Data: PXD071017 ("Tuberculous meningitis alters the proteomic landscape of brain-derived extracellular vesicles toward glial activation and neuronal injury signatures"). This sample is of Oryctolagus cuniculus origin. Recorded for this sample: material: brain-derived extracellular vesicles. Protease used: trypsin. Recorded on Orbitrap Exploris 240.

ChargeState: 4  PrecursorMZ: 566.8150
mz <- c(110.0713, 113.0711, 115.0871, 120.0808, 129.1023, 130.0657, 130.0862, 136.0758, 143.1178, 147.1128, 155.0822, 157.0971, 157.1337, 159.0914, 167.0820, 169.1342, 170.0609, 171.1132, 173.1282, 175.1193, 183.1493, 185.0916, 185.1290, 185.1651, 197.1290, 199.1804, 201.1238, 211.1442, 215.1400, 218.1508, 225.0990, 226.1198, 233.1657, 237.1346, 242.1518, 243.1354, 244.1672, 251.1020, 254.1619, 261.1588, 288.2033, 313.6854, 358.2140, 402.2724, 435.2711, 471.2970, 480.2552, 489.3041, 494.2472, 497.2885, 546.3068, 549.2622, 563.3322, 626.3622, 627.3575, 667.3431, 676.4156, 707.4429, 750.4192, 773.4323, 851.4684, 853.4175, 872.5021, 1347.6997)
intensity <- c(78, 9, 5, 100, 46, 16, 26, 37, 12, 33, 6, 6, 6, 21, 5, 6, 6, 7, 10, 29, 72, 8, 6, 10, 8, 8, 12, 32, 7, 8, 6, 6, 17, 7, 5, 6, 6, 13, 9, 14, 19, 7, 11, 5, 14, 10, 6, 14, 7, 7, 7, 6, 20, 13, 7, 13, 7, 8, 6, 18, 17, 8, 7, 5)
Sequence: PLFLVHPIEGSTTVFHSLAAK (0.99)
Modified residues: none
Molecular formula: C107H166N26O28
Monoisotopic mass: 2263.2365 Da
Precursor error: -2.5 ppm
Matched intensity: 59%
Backbone bonds with an ion: 11 of 20
Protein: Fatty acid synthase (FASN, T2FI70)
Neutral mass: 2263.231 Da
Peak annotations: [(110.07, "Imm-H"), (120.08, "Imm-F"), (129.10, "y_1-H2O"), (130.09, "y_1-NH3"), (147.11, "y_1"), (157.13, "internal LA-CO"), (183.15, "a_2"), (185.13, "internal LA"), (201.12, "y_2-NH3"), (211.14, "b_2"), (215.14, "internal IE-CO"), (218.15, "y_2"), (225.10, "internal HS"), (233.17, "internal LF-CO"), (237.13, "internal VH"), (243.14, "internal IE"), (261.16, "internal LF"), (313.69, "y_6++"), (358.21, "b_3"), (402.27, "y_4"), (471.30, "b_4"), (489.30, "y_5"), (497.29, "internal FLVH"), (626.36, "y_6"), (773.43, "y_7"), (872.50, "y_8"), (1347.70, "y_13")]